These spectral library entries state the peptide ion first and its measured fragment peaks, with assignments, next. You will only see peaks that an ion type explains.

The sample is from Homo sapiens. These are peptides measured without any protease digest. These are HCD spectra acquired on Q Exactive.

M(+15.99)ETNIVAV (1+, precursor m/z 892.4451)
72.08	5	V immonium
86.10	13	L/I immonium
216.10	8	internal-TN
228.13	5	internal-NI
231.10	6	internal-ET
277.09	26	b2
327.20	5	internal-NIV
329.18	12	internal-TNI
378.13	12	b3
428.25	7	internal-TNIV
474.17	15	b4-H2O
475.15	5	b4-NH3
492.18	35	b4
541.26	13	b5-CH4SO
577.27	22	a5
587.25	11	b5-H2O
588.24	10	b5-NH3
605.26	100	b5
640.33	11	b6-CH4SO
686.32	7	b6-H2O
687.30	13	b6-NH3
704.33	27	b6
711.37	6	b7-CH4SO
775.36	12	b7
Match confidence: firm